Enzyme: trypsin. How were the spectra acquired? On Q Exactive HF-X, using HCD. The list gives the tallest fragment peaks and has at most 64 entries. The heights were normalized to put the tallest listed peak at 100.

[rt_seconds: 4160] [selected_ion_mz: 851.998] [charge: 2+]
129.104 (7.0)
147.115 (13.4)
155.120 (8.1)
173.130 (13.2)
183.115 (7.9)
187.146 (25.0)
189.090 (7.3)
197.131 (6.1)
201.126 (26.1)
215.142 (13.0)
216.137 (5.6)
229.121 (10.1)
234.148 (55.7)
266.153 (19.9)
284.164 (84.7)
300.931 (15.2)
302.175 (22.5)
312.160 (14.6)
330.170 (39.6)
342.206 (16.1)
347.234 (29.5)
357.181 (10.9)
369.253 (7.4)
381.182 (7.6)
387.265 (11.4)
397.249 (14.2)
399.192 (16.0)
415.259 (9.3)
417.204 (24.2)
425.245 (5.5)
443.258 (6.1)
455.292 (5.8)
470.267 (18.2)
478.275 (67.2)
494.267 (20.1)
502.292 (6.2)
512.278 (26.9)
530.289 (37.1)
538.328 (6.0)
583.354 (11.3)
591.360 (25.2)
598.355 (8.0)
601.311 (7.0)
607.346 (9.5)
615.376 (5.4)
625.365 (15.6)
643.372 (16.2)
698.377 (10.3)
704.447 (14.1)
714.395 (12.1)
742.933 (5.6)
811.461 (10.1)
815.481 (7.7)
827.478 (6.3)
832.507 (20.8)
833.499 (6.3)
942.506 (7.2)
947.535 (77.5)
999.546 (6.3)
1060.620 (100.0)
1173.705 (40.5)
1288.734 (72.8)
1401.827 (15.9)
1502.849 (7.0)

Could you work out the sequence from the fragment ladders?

The precursor is at m/z 851.998, its charge is 2+, and its neutral mass is 1701.981 Da.

y ladder, read from the C-terminal end, beginning with water plus a proton (19.018):
y1 147.115: +128.097 = K
y2 234.148: +87.033 = S
y3 347.234: +113.086 = L/I
y4 478.275: +131.041 = M
y5 591.360: +113.085 = L/I
y6 704.447: +113.087 = L/I
y7 832.507: +128.060 = Q
y8 947.535: +115.028 = D
y9 1060.620: +113.085 = L/I
y10 1173.705: +113.085 = L/I
y11 1288.734: +115.029 = D
y12 1401.827: +113.093 = L/I
The last y ion falls 301.16 short of MH+, which corresponds to a gap of unknown composition

Take a proton (1.007) as the start and read the b series from the N-terminus:
b2 201.126: +200.119 = perhaps L/I + S, or T + V (order unknown)
b3 302.175: +101.049 = T
b4 415.259: +113.084 = L/I
b5 530.289: +115.030 = D
b6 643.372: +113.083 = L/I
b ion 999.546: +356.174 = a gap of unknown composition

The steps fix [gap 200.119]TLDLLDQLLMLSK, where a mass stands for residues that they leave open. I and L are not distinguished.

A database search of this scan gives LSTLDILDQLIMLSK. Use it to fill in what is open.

LS weighs 200.116, for the gap of 200.119.
The whole peptide comes to 1701.959 Da, against 1701.981 measured.

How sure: 0.99
Labelled peaks: 129.10 [y1-H2O]; 147.12 [y1]; 173.13 [a2]; 183.12 [b2-H2O]; 187.15 [int TL-CO]; 189.09 [int ST]; 197.13 [int TL-H2O]; 201.13 [b2]; 215.14 [int TL]; 216.14 [y2-H2O]; 229.12 [int LD]; 234.15 [y2]; 284.16 [b3-H2O]; 302.18 [b3]; 312.16 [int TLD-H2O]; 330.17 [int TLD]; 342.21 [int LDI]; 347.23 [y3]; 357.18 [int LDQ]; 387.27 [a4]; 397.25 [b4-H2O]; 415.26 [b4]; 417.20 [int STLD]; 443.26 [int TLDI]; 455.29 [int LDIL]; 470.27 [int ILDQ]; 478.28 [y4]; 502.29 [a5]; 512.28 [b5-H2O]; 530.29 [b5]; 591.36 [y5]; 615.38 [a6]; 625.37 [b6-H2O]; 643.37 [b6]; 704.45 [y6]; 742.93 [y13-H2O(2+)]; 815.48 [y7-NH3]; 832.51 [y7]; 947.54 [y8]; 999.55 [b9]; 1060.62 [y9]; 1173.71 [y10]; 1288.73 [y11]; 1401.83 [y12]